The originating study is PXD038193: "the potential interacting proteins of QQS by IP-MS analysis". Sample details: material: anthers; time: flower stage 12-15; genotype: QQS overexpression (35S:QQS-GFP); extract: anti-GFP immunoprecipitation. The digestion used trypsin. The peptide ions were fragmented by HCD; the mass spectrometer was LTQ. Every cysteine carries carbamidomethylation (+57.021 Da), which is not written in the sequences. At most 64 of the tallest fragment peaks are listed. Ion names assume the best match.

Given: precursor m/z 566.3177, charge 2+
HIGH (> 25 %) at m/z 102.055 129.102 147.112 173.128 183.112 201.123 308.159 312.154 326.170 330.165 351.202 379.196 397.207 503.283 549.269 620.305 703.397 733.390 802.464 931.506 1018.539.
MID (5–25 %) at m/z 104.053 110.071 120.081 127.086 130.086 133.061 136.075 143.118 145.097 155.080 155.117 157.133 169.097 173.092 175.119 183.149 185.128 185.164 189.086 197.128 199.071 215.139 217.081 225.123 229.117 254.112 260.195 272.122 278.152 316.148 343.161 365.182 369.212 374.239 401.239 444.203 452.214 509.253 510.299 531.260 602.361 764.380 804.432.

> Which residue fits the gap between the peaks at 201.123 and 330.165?
The gap amounts to 129.042; the matching residue is glutamate (E) at residue mass 129.043.

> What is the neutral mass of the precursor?
1130.621 Da, found by subtracting 1.00728 from the m/z and multiplying the difference by 2.

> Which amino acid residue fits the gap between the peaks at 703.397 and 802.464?
The gap comes to 99.067. The residue that fits is valine (V), residue mass 99.068.

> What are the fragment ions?
703.40 (y6), 201.12 (b2), 173.13 (a2), 312.15 (b3-18), 183.11 (b2-18), 802.46 (y7), 147.11 (y1), 102.06 (immonium E), 129.10 (y1-18), 1018.54 (y9), 503.28 (y4), 330.17 (b3), 931.51 (y8), 374.24 (y3), 130.09 (y1-17), 316.15 (internal SEV), 343.16 (internal VEN), 260.20 (y2)

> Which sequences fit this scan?
LSEVTVENLK
Confidence in the match: 99%

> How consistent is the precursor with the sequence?
Calculated m/z: 566.3164; error: +2.2 ppm.

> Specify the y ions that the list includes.
y1, y2, y3, y4, y6, y7, y8 and y9.

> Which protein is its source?
Vegetative storage protein 1 (VSP1, O49195), residues 191 to 200 (other genes whose proteins hold it: 1).